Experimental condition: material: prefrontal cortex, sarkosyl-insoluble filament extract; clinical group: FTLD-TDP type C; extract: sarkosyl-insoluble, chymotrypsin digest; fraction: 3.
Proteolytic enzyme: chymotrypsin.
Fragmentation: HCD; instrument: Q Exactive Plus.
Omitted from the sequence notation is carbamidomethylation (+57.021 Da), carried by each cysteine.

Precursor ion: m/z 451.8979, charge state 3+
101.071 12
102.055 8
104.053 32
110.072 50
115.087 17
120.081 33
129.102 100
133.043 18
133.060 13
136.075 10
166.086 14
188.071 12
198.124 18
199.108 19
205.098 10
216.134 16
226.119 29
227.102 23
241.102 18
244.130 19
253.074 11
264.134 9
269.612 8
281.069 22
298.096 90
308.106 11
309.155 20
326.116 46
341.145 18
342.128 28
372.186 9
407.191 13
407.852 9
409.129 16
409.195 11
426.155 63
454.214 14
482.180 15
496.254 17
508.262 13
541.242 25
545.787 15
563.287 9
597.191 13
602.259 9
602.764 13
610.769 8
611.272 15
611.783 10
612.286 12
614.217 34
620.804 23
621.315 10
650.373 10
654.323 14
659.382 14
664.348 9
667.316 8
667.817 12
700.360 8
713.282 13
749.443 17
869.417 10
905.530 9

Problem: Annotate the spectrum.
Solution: {"166.09": "y1 +F", "326.12": "y2 +C", "454.21": "y3 +K", "541.24": "y4 +S", "654.32": "y5 +L", "869.42": "y7 +TN", "563.29": "y9++ +KQ", "620.80": "y10++ +D", "700.36": "b6", "308.11": "y2-H2O", "612.29": "y10-NH3++", "101.07": "immonium Q", "120.08": "immonium F", "133.04": "immonium C(cam)"}

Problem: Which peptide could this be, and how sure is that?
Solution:
  IDKQTNLSKCF	confident, 99%

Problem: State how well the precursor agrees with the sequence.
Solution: By calculation the m/z is 451.8992, which means an error of -2.9 ppm.

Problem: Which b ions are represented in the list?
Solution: b6.

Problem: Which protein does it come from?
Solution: CUGBP Elav-like family member 1 (CELF1, Q92879), residues 434 to 444; the same sequence is also encoded elsewhere (other genes: 1).